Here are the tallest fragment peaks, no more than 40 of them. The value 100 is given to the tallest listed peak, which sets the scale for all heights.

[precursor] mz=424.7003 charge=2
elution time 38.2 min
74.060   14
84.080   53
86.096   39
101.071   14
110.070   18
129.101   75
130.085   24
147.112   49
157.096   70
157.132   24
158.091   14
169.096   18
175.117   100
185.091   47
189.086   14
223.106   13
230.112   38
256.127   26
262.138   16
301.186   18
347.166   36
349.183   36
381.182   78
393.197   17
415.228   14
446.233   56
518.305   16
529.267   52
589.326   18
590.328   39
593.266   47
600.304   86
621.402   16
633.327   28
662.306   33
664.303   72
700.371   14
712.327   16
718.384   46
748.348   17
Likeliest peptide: SPAM(+15.99)VGDR
Probability correct: 0.99
Modified residues: oxidation on M4 | Chemical formula: C33H57N11O13S | Calculated mass: 847.3858 Da | Precursor mass error: +0.3 ppm | Bond coverage: 6 of 7 | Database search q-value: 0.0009
What each peak is: a2 = 157.10; y1-17 = 158.09; y1 = 175.12; b2 = 185.09; b3 = 256.13; y3 = 347.17; y7-64^2 = 349.18; y7^2 = 381.18; y4 = 446.23; y5-64 = 529.27; y5 = 593.27; y6-64 = 600.30; y6 = 664.30

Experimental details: Sample details: organism: Saccharomyces cerevisiae. Protease used: trypsin. Dissociation method: HCD.